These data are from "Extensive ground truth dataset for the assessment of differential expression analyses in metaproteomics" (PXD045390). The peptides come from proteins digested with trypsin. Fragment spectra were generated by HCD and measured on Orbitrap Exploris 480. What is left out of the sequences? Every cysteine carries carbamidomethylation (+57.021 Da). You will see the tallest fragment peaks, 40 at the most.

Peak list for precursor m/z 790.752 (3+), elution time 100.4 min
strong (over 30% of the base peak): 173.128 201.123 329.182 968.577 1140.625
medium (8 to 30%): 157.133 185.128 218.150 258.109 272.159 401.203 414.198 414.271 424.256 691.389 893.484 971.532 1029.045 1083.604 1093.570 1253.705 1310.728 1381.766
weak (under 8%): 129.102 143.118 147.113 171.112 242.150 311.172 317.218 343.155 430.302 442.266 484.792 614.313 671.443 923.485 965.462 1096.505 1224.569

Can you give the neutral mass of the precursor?
Result 2369.234 Da; calc: (m/z − 1.00728) × 3.

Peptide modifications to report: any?
Modifications to report: none.

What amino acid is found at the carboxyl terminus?
Lysine [K].

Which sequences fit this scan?
SPEEFAQTVAGIGDPAELQLVAK, 0.90

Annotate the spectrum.
y1-H2O (129.102), int VA-CO (143.118), y1 (147.113), int VA (171.112), y2-NH3 (201.123), y2 (218.150), int LQ (242.150), int TVA (272.159), int QTV-H2O (311.172), y3 (317.218), int QTV (329.182), y4 (430.302), y9++ (484.792), y6 (671.443), y14++ (691.389), y9 (968.577), y20++ (1029.045), y10 (1083.604), y21++ (1093.570), y11 (1140.625), y12 (1253.705), y13 (1310.728), y14 (1381.766)

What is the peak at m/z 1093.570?
You are looking at y21++ at m/z 1093.570, which corresponds to the last 21 residues (EEFAQTVAGIGDPAELQLVAK), charge 2+.

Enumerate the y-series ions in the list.
y1, y2, y3, y4, y6, y9, y10, y11, y12, y13, y14, y20 and y21.